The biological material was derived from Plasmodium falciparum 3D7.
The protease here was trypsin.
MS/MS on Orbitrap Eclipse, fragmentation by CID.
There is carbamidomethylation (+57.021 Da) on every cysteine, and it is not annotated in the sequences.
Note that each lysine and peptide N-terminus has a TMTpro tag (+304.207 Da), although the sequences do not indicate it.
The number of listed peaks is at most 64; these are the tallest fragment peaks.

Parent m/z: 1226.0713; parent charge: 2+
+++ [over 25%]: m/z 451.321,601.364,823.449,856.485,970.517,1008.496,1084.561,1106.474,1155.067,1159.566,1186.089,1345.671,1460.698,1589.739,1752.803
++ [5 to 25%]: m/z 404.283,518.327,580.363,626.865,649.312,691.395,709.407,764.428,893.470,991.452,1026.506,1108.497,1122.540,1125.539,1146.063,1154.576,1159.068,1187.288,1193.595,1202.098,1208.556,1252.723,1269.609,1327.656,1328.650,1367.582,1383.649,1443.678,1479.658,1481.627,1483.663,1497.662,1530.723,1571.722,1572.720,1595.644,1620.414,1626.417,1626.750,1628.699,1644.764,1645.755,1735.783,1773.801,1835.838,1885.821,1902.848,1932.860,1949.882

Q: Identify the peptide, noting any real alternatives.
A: VNT(+79.97)YEDNFNFNEEK (prob. 0.99)

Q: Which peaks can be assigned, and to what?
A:
* 404.283 = b1+
* 451.321 = y1+
* 518.327 = b2+
* 580.363 = y2+
* 601.364 = b3-H3PO4+
* 691.395 = y3-H2O+
* 709.407 = y3+
* 764.428 = b4-H3PO4+
* 823.449 = y4+
* 893.470 = b5-H3PO4+
* 970.517 = y5+
* 991.452 = b5+
* 1008.496 = b6-H3PO4+
* 1084.561 = y6+
* 1106.474 = b6+
* 1122.540 = b7-H3PO4+
* 1269.609 = b8-H3PO4+
* 1327.656 = y8-H2O+
* 1328.650 = y8-NH3+
* 1345.671 = y8+
* 1367.582 = b8+
* 1383.649 = b9-H3PO4+
* 1443.678 = y9-NH3+
* 1460.698 = y9+
* 1481.627 = b9+
* 1530.723 = b10-H3PO4+
* 1571.722 = y10-H2O+
* 1572.720 = y10-NH3+
* 1589.739 = y10+
* 1628.699 = b10+
* 1644.764 = b11-H3PO4+
* 1645.755 = b11-H3PO4+ M+1
* 1735.783 = y11-NH3+
* 1752.803 = y11+
* 1773.801 = b12-H3PO4+
* 1835.838 = y12-H3PO4+
* 1902.848 = b13-H3PO4+
* 1949.882 = y13-H3PO4+

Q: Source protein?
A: Major facilitator superfamily domain-containing protein, putative (PF3D7_1428200, Q8ILI3), residues 410 to 423.